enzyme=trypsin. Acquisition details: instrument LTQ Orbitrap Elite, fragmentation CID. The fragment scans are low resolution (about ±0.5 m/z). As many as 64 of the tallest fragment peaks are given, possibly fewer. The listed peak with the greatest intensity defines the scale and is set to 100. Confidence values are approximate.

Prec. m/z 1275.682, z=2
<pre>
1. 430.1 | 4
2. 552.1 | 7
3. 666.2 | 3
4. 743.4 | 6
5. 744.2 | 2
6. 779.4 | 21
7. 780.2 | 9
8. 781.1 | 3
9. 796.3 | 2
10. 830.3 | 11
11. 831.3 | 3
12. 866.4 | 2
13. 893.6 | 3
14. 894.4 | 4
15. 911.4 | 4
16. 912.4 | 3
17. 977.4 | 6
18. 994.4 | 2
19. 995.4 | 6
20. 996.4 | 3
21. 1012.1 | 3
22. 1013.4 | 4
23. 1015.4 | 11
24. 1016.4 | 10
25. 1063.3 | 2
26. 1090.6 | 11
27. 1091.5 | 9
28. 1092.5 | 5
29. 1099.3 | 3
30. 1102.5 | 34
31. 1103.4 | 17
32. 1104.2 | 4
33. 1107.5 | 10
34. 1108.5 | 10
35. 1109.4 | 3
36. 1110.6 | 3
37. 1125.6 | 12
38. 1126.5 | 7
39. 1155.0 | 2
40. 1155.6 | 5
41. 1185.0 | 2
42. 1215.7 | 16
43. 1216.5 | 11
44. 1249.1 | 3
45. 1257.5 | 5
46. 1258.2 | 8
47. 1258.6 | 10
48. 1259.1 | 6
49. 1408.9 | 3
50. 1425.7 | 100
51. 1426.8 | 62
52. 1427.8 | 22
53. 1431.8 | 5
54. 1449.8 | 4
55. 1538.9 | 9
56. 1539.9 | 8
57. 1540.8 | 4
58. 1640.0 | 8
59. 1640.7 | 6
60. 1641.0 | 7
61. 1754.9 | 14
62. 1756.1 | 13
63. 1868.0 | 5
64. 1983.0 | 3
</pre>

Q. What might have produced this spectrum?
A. QLGAQANIDTLPIISGQSPTDIAAR
Confidence: 0.99

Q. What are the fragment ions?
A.
430.1: y4+
552.1: b6-NH3+
666.2: b7-NH3+
743.4: y7+
744.2: y7+ iso1
779.4: b8-NH3+
780.2: b8-NH3+ iso1
796.3: b8+
830.3: y8+
831.3: y8+ iso1
894.4: b9-NH3+
911.4: b9+
994.4: b10-H2O+
995.4: b10-NH3+
996.4: b10-NH3+ iso1
1015.4: y10+
1102.5: y11+
1103.4: y11+ iso1
1107.5: b11-H2O+
1108.5: b11-NH3+
1109.4: b11-NH3+ iso1
1125.6: b11+
1215.7: y12+
1216.5: y12+ iso1
1425.7: y14+
1426.8: y14+ iso1
1431.8: b14-NH3+
1538.9: y15+
1539.9: y15+ iso1
1640.0: y16+
1754.9: y17+
1756.1: y17+ iso1
1868.0: y18+